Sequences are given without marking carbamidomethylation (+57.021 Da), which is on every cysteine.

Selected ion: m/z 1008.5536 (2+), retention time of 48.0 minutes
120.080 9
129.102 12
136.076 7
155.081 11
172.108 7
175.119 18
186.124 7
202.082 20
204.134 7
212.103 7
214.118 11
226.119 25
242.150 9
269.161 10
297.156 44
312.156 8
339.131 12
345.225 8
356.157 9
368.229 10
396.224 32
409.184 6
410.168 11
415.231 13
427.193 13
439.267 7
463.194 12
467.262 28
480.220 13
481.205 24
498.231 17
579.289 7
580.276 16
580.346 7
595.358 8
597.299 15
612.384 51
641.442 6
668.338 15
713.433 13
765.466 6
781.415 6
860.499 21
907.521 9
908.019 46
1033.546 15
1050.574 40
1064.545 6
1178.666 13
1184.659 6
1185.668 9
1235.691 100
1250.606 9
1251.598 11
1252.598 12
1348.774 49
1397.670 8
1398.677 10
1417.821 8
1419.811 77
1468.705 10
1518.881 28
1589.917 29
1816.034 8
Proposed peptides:
1. SNPGAAVAIGKW(kyn)FTPGLGLR - 90%
PTMs: oxidation to kynurenine on W12
Molecular formula: C92H146N26O25
Monoisotopic mass: 2015.0952 Da
Precursor error: -1.3 ppm
Backbone bonds with an ion: 14 of 19
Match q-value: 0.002
Neutral mass: 2015.093 Da
Residues the ladder does not order: S1-N2, P3-G4, P15-L17, G18-L19
What each peak is:
120.080 9 Imm-F
129.102 12 none
136.076 7 none
155.081 11 int. PG
172.108 7 none
175.119 18 y1
186.124 7 int. GK
202.082 20 b2
204.134 7 none
212.103 7 int. NP
214.118 11 none
226.119 25 int. PGA
242.150 9 int. AAV
269.161 10 none
297.156 44 int. PGAA
312.156 8 none
339.131 12 b4-NH3
345.225 8 y3
356.157 9 b4
368.229 10 none
396.224 32 int. PGAAV
409.184 6 b5-H2O
410.168 11 b5-NH3
415.231 13 none
427.193 13 b5
439.267 7 none
463.194 12 none
467.262 28 int. PGAAVA
480.220 13 b6-H2O
481.205 24 b6-NH3
498.231 17 b6
579.289 7 b7-H2O
580.276 16 b7-NH3
580.346 7 none
595.358 8 y6-NH3
597.299 15 b7
612.384 51 y6
641.442 6 none
668.338 15 b8
713.433 13 y7
765.466 6 none
781.415 6 b9
860.499 21 y8
907.521 9 none
908.019 46 y18++
1033.546 15 y9-NH3
1050.574 40 y9
1064.545 6 none
1178.666 13 y10
1184.659 6 none
1185.668 9 none
1235.691 100 y11
1250.606 9 none
1251.598 11 none
1252.598 12 none
1348.774 49 y12
1397.670 8 none
1398.677 10 none
1417.821 8 none
1419.811 77 y13
1468.705 10 none
1518.881 28 y14
1589.917 29 y15
1816.034 8 none

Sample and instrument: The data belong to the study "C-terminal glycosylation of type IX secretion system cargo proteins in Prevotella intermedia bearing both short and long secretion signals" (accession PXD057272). Source organism: Prevotella intermedia ATCC 25611 = DSM 20706. The protease here was trypsin. The data come from Orbitrap Fusion Lumos.